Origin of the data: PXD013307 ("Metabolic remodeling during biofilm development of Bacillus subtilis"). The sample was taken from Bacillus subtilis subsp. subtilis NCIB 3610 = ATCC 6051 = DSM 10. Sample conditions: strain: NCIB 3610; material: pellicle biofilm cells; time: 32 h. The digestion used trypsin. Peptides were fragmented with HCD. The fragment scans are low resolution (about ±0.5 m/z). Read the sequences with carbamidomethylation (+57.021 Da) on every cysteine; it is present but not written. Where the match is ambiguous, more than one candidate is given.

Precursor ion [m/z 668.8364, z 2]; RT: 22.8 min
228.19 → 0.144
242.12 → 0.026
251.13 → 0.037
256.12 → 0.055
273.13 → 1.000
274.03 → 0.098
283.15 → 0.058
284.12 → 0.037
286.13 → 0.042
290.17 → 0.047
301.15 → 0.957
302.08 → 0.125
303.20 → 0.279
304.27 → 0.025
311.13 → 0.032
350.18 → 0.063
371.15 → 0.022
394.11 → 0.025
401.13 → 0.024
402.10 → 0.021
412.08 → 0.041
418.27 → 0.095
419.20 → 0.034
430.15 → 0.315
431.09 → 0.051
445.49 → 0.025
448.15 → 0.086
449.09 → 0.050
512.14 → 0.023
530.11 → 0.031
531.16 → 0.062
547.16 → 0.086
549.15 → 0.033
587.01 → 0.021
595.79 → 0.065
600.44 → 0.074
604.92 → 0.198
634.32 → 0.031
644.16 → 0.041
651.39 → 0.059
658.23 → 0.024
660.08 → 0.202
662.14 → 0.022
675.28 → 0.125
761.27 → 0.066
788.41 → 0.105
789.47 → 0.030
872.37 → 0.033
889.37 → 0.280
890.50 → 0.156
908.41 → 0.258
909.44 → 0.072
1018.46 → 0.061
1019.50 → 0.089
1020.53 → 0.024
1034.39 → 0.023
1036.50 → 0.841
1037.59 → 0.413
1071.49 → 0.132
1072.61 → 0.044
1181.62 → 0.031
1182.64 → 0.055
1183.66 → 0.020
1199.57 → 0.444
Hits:
* HYFTLQEDRK 99%
Elemental formula: C60H89N17O18
Calculated monoisotopic mass: 1335.6571 Da
Mass error: +0.8 ppm
Intensity explained: 75%
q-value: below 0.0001
Protein match: Acireductone dioxygenase (mtnD, O31669)
Location: 145-154
Taxon: Bacillus subtilis
Observed mass: 1335.658 Da
Marked peaks: 273.13 a2; 283.15 b2-H2O; 286.13 y2-NH3; 301.15 b2; 303.20 y2; 401.13 y3-NH3; 418.27 y3; 419.20 y3 M+1; 430.15 b3-H2O; 448.15 b3; 531.16 b4-H2O; 547.16 y4; 549.15 b4; 600.44 y9 2+; 634.32 a5; 658.23 y5-NH3; 660.08 precursor-H2O 2+; 675.28 y5; 788.41 y6; 789.47 y6 M+1; 872.37 y7-NH3; 889.37 y7; 890.50 y7 M+1; 1018.46 y8-H2O; 1019.50 y8-NH3; 1020.53 y8-NH3 M+1; 1034.39 b8; 1036.50 y8; 1037.59 y8 M+1; 1181.62 y9-H2O; 1199.57 y9